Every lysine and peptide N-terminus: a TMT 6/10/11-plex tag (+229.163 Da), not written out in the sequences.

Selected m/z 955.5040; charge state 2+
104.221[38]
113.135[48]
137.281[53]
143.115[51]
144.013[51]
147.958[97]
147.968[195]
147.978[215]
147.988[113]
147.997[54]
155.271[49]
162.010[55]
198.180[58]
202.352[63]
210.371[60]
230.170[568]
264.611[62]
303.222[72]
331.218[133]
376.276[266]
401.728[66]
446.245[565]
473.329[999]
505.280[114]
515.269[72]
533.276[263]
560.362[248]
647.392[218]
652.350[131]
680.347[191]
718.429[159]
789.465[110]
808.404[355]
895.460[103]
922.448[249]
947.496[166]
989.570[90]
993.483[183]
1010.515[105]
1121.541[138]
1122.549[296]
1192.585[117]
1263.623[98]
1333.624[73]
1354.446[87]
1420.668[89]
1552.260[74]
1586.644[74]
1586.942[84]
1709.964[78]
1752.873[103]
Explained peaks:
376.276 y1 +K
473.329 y2 +P
560.362 y3 +S
647.392 y4 +S
718.429 y5 +A
789.465 y6 +A
331.218 b1 +T
446.245 b2 +D
533.276 b3 +S
680.347 b4 +F
808.404 b5 +Q
922.448 b6 +N
993.483 b7 +A
1121.541 b8 +Q
1192.585 b9 +A
1263.623 b10 +A
515.269 b3-H2O
1333.624 b11-NH3
303.222 a1
505.280 a3
652.350 a4
230.170 tag ion
Best match: TDSFQNAQAASSPK, 0.99
PTMs: only the fixed ones; Elemental formula: C76[13C]8H134N20[15N]2O28; Calculated mass: 1908.9947 Da; Error: -0.7 ppm; Intensity explained: 67%; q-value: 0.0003; Precursor neutral mass: 1908.993 Da; Residues the ladder does not order: none

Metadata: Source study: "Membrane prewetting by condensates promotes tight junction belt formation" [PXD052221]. The sample was taken from Canis lupus familiaris. Conditions of this sample: strain: MDCK-II. enzyme=trypsin. The instrument was Orbitrap Fusion Lumos.